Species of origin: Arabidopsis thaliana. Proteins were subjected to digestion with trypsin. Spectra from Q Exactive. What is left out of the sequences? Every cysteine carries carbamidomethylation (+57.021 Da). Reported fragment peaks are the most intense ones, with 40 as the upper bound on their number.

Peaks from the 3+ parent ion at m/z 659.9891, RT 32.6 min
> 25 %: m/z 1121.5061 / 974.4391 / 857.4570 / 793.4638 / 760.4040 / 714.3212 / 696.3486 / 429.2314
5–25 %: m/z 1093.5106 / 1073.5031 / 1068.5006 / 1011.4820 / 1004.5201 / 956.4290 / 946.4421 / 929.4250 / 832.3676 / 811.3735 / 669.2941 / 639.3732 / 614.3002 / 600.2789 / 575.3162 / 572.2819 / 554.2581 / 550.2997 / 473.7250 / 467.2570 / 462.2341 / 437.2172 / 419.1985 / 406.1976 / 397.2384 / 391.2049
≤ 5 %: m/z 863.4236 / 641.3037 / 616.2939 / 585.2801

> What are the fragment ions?
391.20 y3+; 462.23 y4+; 760.40 y8+; 857.46 y9+; 429.23 y9++; 1004.52 y10+; 437.22 b4+; 600.28 b5+; 714.32 b6+; 811.37 b7+; 974.44 b8+; 1121.51 b9+; 956.43 b8-H2O+; 572.28 a5+; 946.44 a8+; 1093.51 a9+

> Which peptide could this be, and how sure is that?
EGLHYNPYFPGGAIAM[+15.9949]PK (99%)

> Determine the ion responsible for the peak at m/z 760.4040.
Assignment for m/z 760.4040: y8+, i.e. the last 8 residues (GGAIAMPK), charge 1+.